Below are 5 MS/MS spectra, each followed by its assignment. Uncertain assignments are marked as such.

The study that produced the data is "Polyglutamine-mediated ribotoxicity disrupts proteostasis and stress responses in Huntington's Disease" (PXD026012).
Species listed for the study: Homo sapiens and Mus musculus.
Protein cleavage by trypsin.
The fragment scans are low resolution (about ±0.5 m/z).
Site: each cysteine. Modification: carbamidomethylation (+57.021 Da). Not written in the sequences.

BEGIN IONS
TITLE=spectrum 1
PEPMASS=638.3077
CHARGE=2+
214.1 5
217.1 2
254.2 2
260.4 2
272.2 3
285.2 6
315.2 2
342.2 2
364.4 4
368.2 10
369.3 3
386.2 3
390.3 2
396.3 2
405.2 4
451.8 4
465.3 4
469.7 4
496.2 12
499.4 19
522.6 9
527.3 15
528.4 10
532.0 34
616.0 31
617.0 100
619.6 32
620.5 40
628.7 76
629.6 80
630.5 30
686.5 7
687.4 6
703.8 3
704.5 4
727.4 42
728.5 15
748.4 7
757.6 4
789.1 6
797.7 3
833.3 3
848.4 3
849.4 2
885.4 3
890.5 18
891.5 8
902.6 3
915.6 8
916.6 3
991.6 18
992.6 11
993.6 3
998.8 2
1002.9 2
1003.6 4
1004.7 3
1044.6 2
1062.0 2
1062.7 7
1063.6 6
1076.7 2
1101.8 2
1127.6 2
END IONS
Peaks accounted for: y3 +TER = 405.2, y6 +HAN = 727.4, y6^2 = 364.4, y7 +Y = 890.5, y8 +T = 991.6, y8^2 = 496.2, y9 +A = 1062.7, y9^2 = 532.0, b2 +(carb)-AV = 214.1, b3 +A = 285.2, b4 +T = 386.2, b6 +YH = 686.5, y9-18 = 1044.6, b4-18 = 368.2, parent-18^2 = 629.6, y6 M+1 = 728.5, y7 M+1 = 891.5, y8 M+1 = 992.6, y9 M+1 = 1063.6
Assignment: (carb)-AVATYHANTER (more likely than not, 65%)

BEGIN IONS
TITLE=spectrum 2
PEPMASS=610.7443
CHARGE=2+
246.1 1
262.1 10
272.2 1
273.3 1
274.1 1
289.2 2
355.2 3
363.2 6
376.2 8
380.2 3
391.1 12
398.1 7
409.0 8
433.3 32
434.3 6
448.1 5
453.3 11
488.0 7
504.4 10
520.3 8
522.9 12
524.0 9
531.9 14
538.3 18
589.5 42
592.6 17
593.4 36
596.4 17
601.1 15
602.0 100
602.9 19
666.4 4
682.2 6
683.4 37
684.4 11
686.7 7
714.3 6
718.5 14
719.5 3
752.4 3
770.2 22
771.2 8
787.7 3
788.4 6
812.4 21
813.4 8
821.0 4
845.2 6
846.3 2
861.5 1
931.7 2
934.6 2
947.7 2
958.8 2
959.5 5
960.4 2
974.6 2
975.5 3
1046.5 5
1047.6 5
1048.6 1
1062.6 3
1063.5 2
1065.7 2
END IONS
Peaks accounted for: y2 +SR = 262.1, y3 +N = 376.2, y4 +G = 433.3, y5 +Y = 596.4, y6 +S = 683.4, y7 +E = 812.4, y8 +Y = 975.5, y9 +S = 1062.6, y9^2 = 531.9, b4 = 538.3, b6 +SY = 788.4, b7 +G = 845.2, b8 +N = 959.5, b9 +S = 1046.5, y6-17 = 666.4, y9-18^2 = 522.9, b3-18 = 391.1, b4-18 = 520.3, parent-18^2 = 602.0, y4 M+1 = 434.3, y6 M+1 = 684.4, y7 M+1 = 813.4, b7 M+1 = 846.3, b8 M+1 = 960.4, y9 M+1 = 1063.5
Assignment: (carb)-DSYESYGNSR (more likely than not, 80%)

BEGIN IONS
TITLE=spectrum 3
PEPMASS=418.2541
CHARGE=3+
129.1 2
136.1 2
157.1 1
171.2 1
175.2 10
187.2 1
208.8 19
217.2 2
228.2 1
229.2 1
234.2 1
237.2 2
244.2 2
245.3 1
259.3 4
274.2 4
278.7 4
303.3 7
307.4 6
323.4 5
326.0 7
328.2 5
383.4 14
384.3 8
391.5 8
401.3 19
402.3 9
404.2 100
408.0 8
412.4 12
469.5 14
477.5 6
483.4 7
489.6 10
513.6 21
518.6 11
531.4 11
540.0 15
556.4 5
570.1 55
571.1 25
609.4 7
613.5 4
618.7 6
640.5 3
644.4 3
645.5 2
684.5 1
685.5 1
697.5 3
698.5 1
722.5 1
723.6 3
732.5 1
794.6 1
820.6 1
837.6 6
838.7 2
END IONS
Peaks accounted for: y1 +R = 175.2, y2 +K = 303.3, y3^2 +L = 208.8, y4 +D = 531.4, y5 +I = 644.4, y8^2 +RPQ = 513.6, y9^2 +I = 570.1, b5 = 609.4, b6 +I = 722.5, b7 +D = 837.6, b9^2 +LK = 540.0, parent-18^3 = 412.4, b7 M+1 = 838.7
Assignment: (carb)-AIRPQIDLKR (highly likely, 85%)
Theoretical neutral mass: 1251.7412 Da; Error: -0.5 ppm; Cleavages seen: 7 of 9

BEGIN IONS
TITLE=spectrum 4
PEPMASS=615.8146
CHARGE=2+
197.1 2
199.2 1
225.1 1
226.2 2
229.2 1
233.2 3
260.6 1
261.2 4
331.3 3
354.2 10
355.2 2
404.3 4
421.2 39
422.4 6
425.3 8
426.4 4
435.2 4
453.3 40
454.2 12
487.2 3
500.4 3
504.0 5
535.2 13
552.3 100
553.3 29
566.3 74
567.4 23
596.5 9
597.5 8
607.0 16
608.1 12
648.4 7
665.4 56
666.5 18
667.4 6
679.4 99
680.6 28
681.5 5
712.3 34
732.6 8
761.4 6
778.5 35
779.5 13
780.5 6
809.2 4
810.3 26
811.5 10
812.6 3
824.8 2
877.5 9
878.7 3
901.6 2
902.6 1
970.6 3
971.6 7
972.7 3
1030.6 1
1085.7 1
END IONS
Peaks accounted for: y2 +NK = 261.2, y3 +C = 421.2, y4 +M = 552.3, y5 +L = 665.4, y6 +L = 778.5, y7 +V = 877.5, y8^2 +E = 504.0, b2 +E(-h2o)L = 225.1, b3 +E = 354.2, b4 +V = 453.3, b5 +L = 566.3, b6 +L = 679.4, b7 +M = 810.3, b8 +C = 970.6, y3-17 = 404.3, y4-17 = 535.2, y5-17 = 648.4, y6-17 = 761.4, b4-18 = 435.2, a4 = 425.3, parent-18^2 = 607.0, b3 M+1 = 355.2, y3 M+1 = 422.4, b4 M+1 = 454.2, y4 M+1 = 553.3, b5 M+1 = 567.4, y5 M+1 = 666.5, b6 M+1 = 680.6, y6 M+1 = 779.5, b7 M+1 = 811.5, y7 M+1 = 878.7
Assignment: E(-h2o)LEVLLMCNK (about even, 50%); alternatively ELE(-h2o)VLLMCNK (less likely, 35%)

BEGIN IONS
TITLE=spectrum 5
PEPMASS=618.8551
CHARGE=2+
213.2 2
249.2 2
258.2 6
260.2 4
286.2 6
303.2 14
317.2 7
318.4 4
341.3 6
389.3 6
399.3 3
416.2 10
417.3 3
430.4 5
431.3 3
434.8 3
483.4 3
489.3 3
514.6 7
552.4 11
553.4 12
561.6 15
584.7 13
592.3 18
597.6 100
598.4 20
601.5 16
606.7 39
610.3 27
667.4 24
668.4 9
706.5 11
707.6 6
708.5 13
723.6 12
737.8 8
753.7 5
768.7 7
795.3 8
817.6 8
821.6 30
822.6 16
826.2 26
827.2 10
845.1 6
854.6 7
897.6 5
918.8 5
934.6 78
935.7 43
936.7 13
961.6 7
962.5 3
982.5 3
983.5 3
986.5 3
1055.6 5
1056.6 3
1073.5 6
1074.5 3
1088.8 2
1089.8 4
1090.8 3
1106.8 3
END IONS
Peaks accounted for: y2 +LK = 260.2, y3 +G = 317.2, y4 +L = 430.4, y6 +YI = 706.5, y7 +D = 821.6, y8 +L = 934.6, y9^2 +K(carb) = 553.4, b2 +MK(carb) = 303.2, b3 +L = 416.2, y9-17 = 1088.8, b2-17 = 286.2, b3-17 = 399.3, b9-17 = 1073.5, b3 M+1 = 417.3, y6 M+1 = 707.6, y7 M+1 = 822.6, y8 M+1 = 935.7, b9-17 M+1 = 1074.5
Assignment: MK(carb)LDYILGLK (more likely than not, 70%); alternatively (carb)-MKLDYILGLK (less likely, 20%)